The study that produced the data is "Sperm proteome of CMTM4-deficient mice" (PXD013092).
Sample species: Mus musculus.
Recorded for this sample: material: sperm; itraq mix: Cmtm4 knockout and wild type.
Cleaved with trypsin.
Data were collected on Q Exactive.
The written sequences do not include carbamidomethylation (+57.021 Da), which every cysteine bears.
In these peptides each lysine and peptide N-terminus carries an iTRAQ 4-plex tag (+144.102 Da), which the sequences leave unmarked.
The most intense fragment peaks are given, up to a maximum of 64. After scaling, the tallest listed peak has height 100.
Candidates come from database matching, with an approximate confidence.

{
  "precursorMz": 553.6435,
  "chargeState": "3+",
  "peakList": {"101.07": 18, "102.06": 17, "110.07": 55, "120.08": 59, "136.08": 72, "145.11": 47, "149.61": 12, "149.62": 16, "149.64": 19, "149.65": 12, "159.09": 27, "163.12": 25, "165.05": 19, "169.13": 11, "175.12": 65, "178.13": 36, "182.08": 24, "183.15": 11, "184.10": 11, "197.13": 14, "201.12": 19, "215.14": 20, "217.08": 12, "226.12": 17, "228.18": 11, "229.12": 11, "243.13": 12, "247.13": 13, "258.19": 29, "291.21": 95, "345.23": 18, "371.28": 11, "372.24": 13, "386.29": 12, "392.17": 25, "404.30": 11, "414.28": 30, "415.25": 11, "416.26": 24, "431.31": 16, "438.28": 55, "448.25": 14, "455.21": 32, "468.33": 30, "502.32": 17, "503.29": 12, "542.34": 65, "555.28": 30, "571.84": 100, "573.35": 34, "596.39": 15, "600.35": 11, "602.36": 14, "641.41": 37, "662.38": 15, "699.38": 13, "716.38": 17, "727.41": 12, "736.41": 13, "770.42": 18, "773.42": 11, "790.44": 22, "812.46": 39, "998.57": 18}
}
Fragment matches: 175.12 = y1; 448.25 = y4; 662.38 = y6; 790.44 = y7; 345.23 = b2; 699.38 = b5; 770.42 = b6; 773.42 = y7-NH3; 414.28 = a3; 101.07 = imm Q; 102.06 = imm E; 145.11 = tag ion
Sequences that fit: {"SIPQEAVQTLSSVR": "90%"}
Modifications: only the fixed ones | Monoisotopic mass: 1657.9121 Da | Backbone bonds with an ion: 7 of 13 | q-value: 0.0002 | Neutral mass: 1657.909 Da | Stretches of unproven order: S1-I2, P3-E5, T9-L10, S11-V13